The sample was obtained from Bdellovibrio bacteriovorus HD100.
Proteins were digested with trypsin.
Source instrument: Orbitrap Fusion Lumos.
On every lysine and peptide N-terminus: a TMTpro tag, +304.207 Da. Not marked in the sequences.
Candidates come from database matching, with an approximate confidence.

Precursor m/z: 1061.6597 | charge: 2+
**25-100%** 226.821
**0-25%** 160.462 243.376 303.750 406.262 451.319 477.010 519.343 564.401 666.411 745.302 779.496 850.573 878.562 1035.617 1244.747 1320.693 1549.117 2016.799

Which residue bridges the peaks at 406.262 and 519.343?
They sit 113.081 apart, and that matches leucine or isoleucine (L/I) (residue mass 113.084).

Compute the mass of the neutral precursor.
First m/z − 1.00728, then × 2: 2121.305 Da.

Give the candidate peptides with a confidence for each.
TLFLVPLGNADLLK (99%)

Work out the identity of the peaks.
b1	406.262
y1	451.319
b2	519.343
y2	564.401
b3	666.411
b4	779.496
a5	850.573
b5	878.562
y9	1244.747

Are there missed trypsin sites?
The peptide contains none.